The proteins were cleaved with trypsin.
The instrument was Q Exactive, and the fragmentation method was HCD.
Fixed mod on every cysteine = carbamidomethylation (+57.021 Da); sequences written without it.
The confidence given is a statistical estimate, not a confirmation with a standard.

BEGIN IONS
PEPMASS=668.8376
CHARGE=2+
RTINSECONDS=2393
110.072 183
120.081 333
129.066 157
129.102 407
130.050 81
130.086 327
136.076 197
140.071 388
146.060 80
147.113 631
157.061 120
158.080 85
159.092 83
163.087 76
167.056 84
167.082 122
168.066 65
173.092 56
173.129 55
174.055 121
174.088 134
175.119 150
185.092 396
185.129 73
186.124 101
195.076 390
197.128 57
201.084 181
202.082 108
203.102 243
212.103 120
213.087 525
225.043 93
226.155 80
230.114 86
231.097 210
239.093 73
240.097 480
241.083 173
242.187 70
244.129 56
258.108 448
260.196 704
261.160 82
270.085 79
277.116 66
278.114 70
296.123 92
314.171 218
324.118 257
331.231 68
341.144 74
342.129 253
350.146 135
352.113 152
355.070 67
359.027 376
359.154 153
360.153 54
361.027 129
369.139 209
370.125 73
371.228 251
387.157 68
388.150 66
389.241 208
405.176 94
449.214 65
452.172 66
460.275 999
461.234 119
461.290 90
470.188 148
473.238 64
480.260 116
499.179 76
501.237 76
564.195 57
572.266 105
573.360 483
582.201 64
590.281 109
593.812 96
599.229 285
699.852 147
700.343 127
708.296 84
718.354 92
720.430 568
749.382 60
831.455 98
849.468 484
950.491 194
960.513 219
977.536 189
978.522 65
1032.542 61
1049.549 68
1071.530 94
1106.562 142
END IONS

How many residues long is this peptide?
Residues: 11.

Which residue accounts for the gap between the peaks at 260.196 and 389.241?
The gap is 129.045, which matches glutamate (E), residue mass 129.043.

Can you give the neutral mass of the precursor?
Taking the proton mass 1.00728 off the m/z and then multiplying by 2 gives 1335.661 Da.

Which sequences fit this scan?
ETEQEFIAEIK (prob. 99%)

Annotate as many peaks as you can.
y1: 147.113
y2: 260.196
y3: 389.241
y4: 460.275
y5: 573.360
y6: 720.430
y7: 849.468
y8: 977.536
y9: 1106.562
b2: 231.097
y1-H2O: 129.102
y1-NH3: 130.086
y2-H2O: 242.187
y3-H2O: 371.228
y7-H2O: 831.455
y8-NH3: 960.513
y8-H2O++: 480.260
b2-H2O: 213.087
b3-H2O: 342.129
b4-H2O: 470.188
b5-H2O: 599.229
a2: 203.102
int IA: 185.129
int EQ-CO: 230.114
int EQ-H2O: 240.097
int EQ: 258.108
int FI: 261.160
int EF: 277.116
int IAE: 314.171
int TEQ-H2O: 341.144
int TEQ: 359.154
int QEF: 405.176
imm F: 120.081

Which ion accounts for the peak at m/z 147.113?
The ion y1 accounts for m/z 147.113: the last residue (K), charge 1+.